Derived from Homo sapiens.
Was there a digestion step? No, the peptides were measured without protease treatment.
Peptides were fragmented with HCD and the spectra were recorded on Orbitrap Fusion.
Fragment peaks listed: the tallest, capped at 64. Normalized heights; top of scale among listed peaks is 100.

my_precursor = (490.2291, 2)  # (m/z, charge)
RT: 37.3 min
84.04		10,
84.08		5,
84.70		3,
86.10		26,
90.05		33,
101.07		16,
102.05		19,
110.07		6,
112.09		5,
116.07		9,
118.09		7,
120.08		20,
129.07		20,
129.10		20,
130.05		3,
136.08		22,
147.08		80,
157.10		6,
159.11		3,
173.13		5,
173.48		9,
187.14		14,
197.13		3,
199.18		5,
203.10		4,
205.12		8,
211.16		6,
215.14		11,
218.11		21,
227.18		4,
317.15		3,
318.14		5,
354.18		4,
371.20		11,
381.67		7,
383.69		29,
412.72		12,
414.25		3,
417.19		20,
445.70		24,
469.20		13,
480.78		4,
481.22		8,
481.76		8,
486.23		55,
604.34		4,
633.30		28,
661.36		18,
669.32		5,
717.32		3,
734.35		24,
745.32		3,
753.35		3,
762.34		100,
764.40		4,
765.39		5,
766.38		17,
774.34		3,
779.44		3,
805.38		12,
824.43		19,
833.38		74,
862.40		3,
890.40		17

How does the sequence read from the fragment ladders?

At charge 2+, a precursor m/z of 490.2291 gives a neutral mass of 978.444 Da.

y ions read from the C-terminal end; the starting point is water plus a proton (19.018):
y1 90.05: +71.03 = A
y2 147.08: +57.03 = G
y3 218.11: +71.03 = A
What remains between the final y ion and the whole peptide (MH+)? 761.34 = a stretch of undetermined residues

b series read N-terminus first; origin at a proton (1.007):
b? 371.20: +370.19 = a stretch of undetermined residues
b? 486.23: +115.03 = D
b? 633.30: +147.07 = F
b? 762.34: +129.04 = E
b? 833.38: +71.04 = A
b? 890.40: +57.02 = G
Last b -> MH+ - H2O (whole peptide): 71.04 = A

Result: <370.19>DFEAGA, incomplete where a mass is shown.

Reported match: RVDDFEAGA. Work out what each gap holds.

Gap 370.19 -> RVD (370.196)
Whole peptide: calculated 978.441 Da, measured 978.444.

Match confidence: firm, 99%
Peak annotations: {"imm E-H2O": 84.04, "y1": 90.05, "imm E": 102.05, "imm R-NH3": 112.09, "imm F": 120.08, "y2-H2O": 129.07, "y2": 147.08, "y3": 218.11, "b5 2+": 317.15, "b3-NH3": 354.18, "b3": 371.20, "b6 2+": 381.67, "b7 2+": 417.19, "b8 2+": 445.70, "b4-NH3": 469.20, "precursor-H2O 2+": 481.22, "b4": 486.23, "b5": 633.30, "a6": 734.35, "b6-NH3": 745.32, "b6": 762.34, "a7": 805.38, "b7": 833.38, "a8": 862.40, "b8": 890.40}